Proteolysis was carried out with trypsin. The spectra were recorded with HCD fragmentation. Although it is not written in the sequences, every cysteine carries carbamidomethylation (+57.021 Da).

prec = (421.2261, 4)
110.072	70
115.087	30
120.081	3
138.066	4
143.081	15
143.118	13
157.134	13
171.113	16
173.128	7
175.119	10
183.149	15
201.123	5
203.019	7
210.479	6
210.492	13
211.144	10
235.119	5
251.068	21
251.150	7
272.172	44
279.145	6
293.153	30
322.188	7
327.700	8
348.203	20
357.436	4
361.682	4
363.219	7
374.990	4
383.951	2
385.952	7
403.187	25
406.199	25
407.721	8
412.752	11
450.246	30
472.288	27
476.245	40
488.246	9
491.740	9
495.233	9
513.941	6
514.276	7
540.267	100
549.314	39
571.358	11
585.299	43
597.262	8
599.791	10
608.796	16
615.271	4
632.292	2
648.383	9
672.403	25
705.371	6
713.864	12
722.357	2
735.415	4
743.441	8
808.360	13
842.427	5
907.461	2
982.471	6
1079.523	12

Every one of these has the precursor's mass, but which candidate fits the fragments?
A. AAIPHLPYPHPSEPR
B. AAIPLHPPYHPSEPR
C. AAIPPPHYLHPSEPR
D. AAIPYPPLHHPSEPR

B
Looking at matched b and y ions, we get 15 for A, 17 for B, 11 for C and 11 for D.

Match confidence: confident, 99%
What each peak is:
110.07	immonium H
115.09	a2
143.08	b2
175.12	y1
183.15	int(IP-CO)
211.14	int(IP)
235.12	int(HP)
251.15	int(LH)
272.17	y2
293.15	y5++
348.20	int(PLH)
357.44	y12++++
361.68	y6++
406.20	y10+++
476.25	y12+++
488.25	y4
491.74	y8++
495.23	int(HPPY)
513.94	y13+++
514.28	y13+++ M+1
540.27	y9++
585.30	y5
599.79	y10-H2O++
608.80	y10++
705.37	int(PLHPPY)
713.86	y12++
722.36	y6
982.47	y8
1079.52	y9